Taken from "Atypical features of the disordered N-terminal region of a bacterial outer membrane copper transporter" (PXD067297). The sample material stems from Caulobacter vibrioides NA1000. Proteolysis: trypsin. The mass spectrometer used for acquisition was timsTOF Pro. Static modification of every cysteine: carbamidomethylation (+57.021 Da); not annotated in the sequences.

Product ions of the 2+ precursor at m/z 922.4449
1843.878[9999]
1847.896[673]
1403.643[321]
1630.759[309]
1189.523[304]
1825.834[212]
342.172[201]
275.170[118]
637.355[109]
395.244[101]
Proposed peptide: VNGAVTITDSAAASATTAGK plus a potassium ion in place of a proton (+37.956 Da), site not determined [0.40]
Marked peaks: 275.170 = y3, 342.172 = b4, 637.355 = b7-H2O, 1189.523 = y13, 1403.643 = y15, 1630.759 = y18, 1843.878 = parent